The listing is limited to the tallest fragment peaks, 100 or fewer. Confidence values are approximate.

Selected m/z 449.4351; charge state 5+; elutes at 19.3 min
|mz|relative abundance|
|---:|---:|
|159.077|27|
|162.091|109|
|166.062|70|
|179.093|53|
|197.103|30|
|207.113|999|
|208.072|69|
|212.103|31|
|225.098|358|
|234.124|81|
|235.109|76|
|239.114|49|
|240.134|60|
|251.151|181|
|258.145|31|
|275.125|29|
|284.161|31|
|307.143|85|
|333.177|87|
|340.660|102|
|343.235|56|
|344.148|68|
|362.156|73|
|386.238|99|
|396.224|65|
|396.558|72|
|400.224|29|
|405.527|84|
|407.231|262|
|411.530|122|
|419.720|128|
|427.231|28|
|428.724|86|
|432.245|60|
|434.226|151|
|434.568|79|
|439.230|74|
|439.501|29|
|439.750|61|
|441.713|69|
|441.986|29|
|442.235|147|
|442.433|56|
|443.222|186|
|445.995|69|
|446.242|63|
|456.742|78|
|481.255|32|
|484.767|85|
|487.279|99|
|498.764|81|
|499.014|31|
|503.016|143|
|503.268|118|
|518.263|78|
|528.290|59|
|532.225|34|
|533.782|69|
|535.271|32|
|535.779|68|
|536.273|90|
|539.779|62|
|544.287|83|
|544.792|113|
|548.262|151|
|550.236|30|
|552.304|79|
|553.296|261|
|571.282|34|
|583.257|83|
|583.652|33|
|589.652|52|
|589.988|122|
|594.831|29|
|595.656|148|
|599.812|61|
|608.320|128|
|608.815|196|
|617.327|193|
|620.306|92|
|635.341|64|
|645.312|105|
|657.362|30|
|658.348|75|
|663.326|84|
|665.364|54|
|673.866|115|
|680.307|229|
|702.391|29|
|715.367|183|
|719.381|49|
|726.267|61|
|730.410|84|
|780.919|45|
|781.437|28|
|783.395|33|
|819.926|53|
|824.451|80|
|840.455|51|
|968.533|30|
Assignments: 333.177 -> y3+ +GEK; 434.226 -> y4+ +T; 571.282 -> y5+ +H; 840.455 -> y7+ +RI; 968.533 -> y8+ +Q; 484.767 -> y8++; 553.296 -> y9++ +H; 617.327 -> y10++ +Q; 673.866 -> y11++ +I; 730.410 -> y12++ +L; 487.279 -> y12+++; 824.451 -> y14++ +ST; 595.656 -> y15+++ +H; 719.381 -> y18+++ +FSH; 235.109 -> b2+ +SF; 258.145 -> y2-H2O+; 544.287 -> y9-H2O++; 544.792 -> y9-NH3++; 608.320 -> y10-H2O++; 608.815 -> y10-NH3++; 665.364 -> y11-NH3++; 207.113 -> a2+; 344.148 -> internal SHH-H2O; 362.156 -> internal SHH; 439.230 -> internal HSTL
Top candidate: SFSHHSTLIQHQRIHTGEK
Confidence: high, 99%
Mods: none | Elemental formula: C97H151N33O29 | Calculated mass: 2242.1355 Da | Error: +1.6 ppm | Explained intensity: 36% | Bond coverage: 13 of 18 | Species: Homo sapiens | Precursor neutral mass: 2242.139 Da

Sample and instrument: The sample was sourced from Homo sapiens. Recorded for this sample: strain: U2OS; treatment: hydroxyurea; time: 24 h; extract: His10-SUMO-2 conjugate purification (denaturing). The proteins were cleaved with trypsin. Ion dissociation was performed by HCD.